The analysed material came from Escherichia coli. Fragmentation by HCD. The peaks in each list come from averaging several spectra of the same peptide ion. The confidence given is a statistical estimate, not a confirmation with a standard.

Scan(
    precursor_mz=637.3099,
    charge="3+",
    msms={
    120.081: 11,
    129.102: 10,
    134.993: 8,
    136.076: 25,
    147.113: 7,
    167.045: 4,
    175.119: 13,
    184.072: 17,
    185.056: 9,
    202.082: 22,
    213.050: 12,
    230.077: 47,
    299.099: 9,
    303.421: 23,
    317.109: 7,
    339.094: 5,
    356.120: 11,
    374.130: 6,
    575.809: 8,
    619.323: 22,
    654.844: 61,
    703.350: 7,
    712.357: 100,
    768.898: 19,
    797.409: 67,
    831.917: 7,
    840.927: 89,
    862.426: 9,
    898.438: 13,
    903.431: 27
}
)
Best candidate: NDSGIDASASIGSAWFRR
Match probability: 0.99
Mods: none | Elemental formula: C81H124N26O28
Peak assignments: y(1)+ 175.119, y(10)++ 575.809, y(11)++ 619.323, y(12)++ 654.844, y(13)++ 712.357, y(14)++ 768.898, y(15)++ 797.409, y(16)++ 840.927, y(17)++ 898.438, b(2)+ 230.077, b(3)+ 317.109, b(4)+ 374.130, y(7)-NH3+ 862.426, y(13)-H2O++ 703.350, y(16)-H2O++ 831.917, b(2)-NH3+ 213.050, b(3)-H2O+ 299.099, b(4)-H2O+ 356.120, a(2)+ 202.082, immonium F 120.081